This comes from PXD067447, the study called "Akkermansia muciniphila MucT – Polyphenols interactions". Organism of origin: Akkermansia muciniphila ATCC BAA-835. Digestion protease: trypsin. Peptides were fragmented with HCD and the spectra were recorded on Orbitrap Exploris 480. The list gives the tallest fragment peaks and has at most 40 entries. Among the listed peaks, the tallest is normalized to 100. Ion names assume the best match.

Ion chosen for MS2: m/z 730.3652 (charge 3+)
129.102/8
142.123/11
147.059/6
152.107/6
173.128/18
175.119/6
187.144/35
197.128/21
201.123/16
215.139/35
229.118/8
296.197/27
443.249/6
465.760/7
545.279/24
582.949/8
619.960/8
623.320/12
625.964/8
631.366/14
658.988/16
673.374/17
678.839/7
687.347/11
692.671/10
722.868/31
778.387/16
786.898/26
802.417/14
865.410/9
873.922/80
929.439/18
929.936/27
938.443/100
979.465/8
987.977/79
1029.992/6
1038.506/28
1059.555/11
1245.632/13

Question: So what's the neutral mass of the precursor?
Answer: 2188.074 Da, calculated as (m/z − 1.00728) × 3.

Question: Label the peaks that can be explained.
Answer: int TV-28 173.128, y1 175.119, a2 187.144, b2-18 197.128, int TV 201.123, b2 215.139, int VE 229.118, b3-18 296.197, b4 443.249, y8^2 465.760, y5 545.279, y10^2 623.320, y15^3 625.964, y16^3 658.988, y6 673.374, y11-17^2 678.839, y11^2 687.347, y17^3 692.671, y12^2 722.868, y13-17^2 778.387, y13^2 786.898, y7 802.417, y14-17^2 865.410, y14^2 873.922, y15-18^2 929.439, y15-17^2 929.936, y15^2 938.443, y16-17^2 979.465, y16^2 987.977, y17-17^2 1029.992, y17^2 1038.506, y9 1059.555, y10 1245.632

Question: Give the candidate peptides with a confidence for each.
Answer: LTVEC[+71.0371]QAQWEKEKGQNAR (fairly high, 90%)